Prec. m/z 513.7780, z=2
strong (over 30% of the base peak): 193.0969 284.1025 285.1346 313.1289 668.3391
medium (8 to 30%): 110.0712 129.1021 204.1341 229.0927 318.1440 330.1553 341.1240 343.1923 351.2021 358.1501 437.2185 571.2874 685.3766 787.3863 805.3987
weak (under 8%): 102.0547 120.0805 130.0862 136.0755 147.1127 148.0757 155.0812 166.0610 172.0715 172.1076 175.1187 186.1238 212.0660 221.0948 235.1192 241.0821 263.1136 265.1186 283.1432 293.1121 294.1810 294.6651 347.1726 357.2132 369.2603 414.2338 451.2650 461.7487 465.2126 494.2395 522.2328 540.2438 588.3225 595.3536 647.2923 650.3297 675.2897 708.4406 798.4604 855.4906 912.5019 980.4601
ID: NGGIPHYLR
Chance of being right: 99%
Modified residues: none | Theoretical neutral mass: 1025.5407 Da
Matched peaks: 685.3766: y5; 110.0712: Imm-H; 229.0927: b3; 343.1923: y5^2+; 172.0715: b2; 136.0755: Imm-Y; 451.2650: y3; 588.3225: y4; 294.6651: y4^2+; 175.1187: y1; 912.5019: y8; 212.0660: b3-NH3; 798.4604: y6

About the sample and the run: Sample details: material: cells. enzyme=trypsin. Acquired on Orbitrap Fusion Lumos.